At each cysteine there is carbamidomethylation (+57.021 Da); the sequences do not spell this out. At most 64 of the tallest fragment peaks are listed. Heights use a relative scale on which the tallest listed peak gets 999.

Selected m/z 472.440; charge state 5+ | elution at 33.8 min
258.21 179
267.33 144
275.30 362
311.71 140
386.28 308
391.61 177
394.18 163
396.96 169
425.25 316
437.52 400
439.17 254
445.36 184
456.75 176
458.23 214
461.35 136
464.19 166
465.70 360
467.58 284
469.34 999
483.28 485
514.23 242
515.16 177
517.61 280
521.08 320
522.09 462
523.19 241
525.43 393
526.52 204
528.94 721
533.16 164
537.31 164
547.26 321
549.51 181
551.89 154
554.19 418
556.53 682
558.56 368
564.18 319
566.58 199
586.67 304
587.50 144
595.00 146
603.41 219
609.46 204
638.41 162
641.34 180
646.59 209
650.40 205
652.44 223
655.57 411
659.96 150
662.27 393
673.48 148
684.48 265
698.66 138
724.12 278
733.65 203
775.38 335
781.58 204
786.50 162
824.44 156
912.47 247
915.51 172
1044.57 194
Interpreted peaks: 275.30 -> y2+, 673.48 -> y5+, 786.50 -> y6+, 915.51 -> y7+, 1044.57 -> y8+, 586.67 -> y9++, 655.57 -> y10++, 437.52 -> y10+++, 724.12 -> y11++, 483.28 -> y11+++, 528.94 -> y12+++, 566.58 -> y13+++, 533.16 -> b4+, 267.33 -> b4++, 662.27 -> b5+, 775.38 -> b6+, 912.47 -> b7+, 456.75 -> b7++, 439.17 -> b10+++
Interpretation: HHEEEIHHHKEEIERLQK
Confidence: 0.99
Could also be: none close
Explained intensity: 32%
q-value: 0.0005
Precursor neutral mass: 2357.164 Da
Residues whose order the peaks leave open: H1-E4, E14-L16, Q17-K18

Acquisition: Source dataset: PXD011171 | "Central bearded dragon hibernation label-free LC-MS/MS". The sample originates from Pogona vitticeps. Enzyme: trypsin. MS used: Orbitrap Fusion Lumos. Fragment masses are of low resolution, good to about 0.5 m/z.